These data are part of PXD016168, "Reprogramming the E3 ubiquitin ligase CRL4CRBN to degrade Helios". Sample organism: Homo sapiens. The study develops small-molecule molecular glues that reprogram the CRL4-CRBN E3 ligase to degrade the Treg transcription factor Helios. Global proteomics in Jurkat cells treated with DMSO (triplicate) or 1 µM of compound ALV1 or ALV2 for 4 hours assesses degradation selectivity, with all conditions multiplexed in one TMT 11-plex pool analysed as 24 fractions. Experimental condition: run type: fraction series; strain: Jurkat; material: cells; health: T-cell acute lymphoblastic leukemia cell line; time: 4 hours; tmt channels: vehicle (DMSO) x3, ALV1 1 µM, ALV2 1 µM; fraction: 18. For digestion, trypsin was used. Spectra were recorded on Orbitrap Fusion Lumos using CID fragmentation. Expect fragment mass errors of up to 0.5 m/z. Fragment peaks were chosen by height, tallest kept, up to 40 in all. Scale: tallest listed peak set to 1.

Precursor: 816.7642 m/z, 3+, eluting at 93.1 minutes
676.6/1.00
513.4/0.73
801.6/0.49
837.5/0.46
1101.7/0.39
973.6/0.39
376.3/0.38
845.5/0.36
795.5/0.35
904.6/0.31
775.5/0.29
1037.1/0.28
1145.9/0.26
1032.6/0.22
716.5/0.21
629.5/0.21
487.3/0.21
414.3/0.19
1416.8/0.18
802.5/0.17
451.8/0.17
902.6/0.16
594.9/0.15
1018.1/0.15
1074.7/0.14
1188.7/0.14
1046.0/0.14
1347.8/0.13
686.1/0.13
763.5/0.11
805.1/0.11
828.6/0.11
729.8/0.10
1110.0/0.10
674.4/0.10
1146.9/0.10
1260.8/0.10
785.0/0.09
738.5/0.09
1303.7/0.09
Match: (tmt)-AIGSASEGAQSS(fo)LQEVYHK(tmt)
Estimated confidence: fair, 80%
Close rivals: (tmt)-AIGSASEGAQS(fo)SLQEVYHK(tmt) (speculative, 5%)
The doubt is over which residue is modified.
Taxon: Homo sapiens; Neutral mass: 2447.271 Da
Annotated peaks for the leading candidate: y3 676.6, y2 513.4, b15^2 837.5, b10 1101.7, b9 973.6, y1 376.3, b7 845.5, y5 904.6, y4 775.5, b18^2 1037.1, y7 1145.9, y6 1032.6, b6 716.5, b5 629.5, b2 414.3, b13 1416.8, b8^2 451.8, b8 902.6, b11^2 594.9, y17^2 1018.1, y18^2 1074.7, b11 1188.7, y9 1347.8, b15-H2O^2 828.6, y9^2 674.4, y7 13C 1146.9, y8 1260.8, y10^2 738.5, b12 1303.7